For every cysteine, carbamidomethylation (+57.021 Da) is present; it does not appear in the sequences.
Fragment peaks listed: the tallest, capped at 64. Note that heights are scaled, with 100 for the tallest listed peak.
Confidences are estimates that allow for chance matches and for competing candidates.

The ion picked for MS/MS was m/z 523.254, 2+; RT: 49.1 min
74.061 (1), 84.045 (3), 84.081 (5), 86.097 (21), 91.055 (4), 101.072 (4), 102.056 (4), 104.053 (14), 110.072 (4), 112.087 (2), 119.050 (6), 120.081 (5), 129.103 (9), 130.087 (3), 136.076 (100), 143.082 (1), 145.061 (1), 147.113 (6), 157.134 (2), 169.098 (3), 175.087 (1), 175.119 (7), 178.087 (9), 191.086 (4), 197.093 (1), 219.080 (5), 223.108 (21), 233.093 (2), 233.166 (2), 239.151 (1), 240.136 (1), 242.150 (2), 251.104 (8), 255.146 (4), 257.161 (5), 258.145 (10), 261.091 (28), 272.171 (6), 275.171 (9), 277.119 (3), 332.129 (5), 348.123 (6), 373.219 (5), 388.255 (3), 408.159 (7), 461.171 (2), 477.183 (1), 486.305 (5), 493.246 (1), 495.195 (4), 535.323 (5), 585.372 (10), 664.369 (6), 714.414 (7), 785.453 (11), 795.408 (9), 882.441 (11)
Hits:
1) YSMEFIQK, secure
Modifications: none
Molecular formula: C48H72N10O14S
Explained intensity: 76%
Backbone bonds with an ion: 7 of 7
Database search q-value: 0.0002
Neutral mass: 1044.493 Da
Fragment assignments: 147.113 y1; 275.171 y2; 388.255 y3; 535.323 y4; 664.369 y5; 795.408 y6; 882.441 y7; 251.104 b2; 129.103 y1-H2O; 130.087 y1-NH3; 257.161 y2-H2O; 258.145 y2-NH3; 233.093 b2-H2O; 223.108 a2; 191.086 int SM-CO; 219.080 int SM; 242.150 int IQ; 261.091 int ME; 277.119 int EF; 348.123 int SME; 408.159 int MEF; 495.195 int SMEF; 84.045 immonium E-H2O; 84.081 immonium K-NH3; 86.097 immonium L/I; 101.072 immonium Q; 102.056 immonium E; 104.053 immonium M; 120.081 immonium F; 136.076 immonium Y

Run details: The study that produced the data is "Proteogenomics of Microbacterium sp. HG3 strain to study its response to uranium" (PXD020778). The sample under study is from Microbacterium sp. Conditions of this sample: strain: HG3. Proteolytic enzyme: trypsin. The spectra were recorded on Q Exactive HF.